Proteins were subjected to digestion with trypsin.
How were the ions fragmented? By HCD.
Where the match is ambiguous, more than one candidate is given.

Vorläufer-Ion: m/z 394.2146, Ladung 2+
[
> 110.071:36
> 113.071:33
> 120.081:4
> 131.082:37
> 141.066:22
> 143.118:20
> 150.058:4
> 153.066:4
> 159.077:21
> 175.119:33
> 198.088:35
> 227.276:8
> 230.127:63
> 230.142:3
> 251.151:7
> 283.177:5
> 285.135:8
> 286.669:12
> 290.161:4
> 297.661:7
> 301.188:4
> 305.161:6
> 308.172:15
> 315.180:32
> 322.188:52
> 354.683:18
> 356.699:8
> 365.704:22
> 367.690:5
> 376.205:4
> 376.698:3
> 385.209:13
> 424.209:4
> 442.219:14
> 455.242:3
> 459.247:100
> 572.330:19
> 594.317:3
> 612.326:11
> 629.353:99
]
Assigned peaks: 175.119 y_1; 322.188 y_2; 459.247 y_3; 572.330 y_4; 286.669 y_4^2; 629.353 y_5; 315.180 y_5^2; 365.704 y_6^2; 159.077 b_2; 305.161 y_2-17; 442.219 y_3-17; 612.326 y_5-17; 356.699 y_6-18^2; 141.066 b_2-18; 198.088 b_3-18; 131.082 a_2; 385.209 precursor-18^2; 251.151 internal LH; 285.135 internal HF; 308.172 internal GLH; 455.242 internal GLHF; 110.071 immonium H; 120.081 immonium F
Top candidate: GTGLHFR (very high)
Modifications: none
Elemental formula: C35H54N12O9
Precursor error: +1.2 ppm
Backbone bonds with an ion: 6 of 6
Order not fixed by the main ion series: none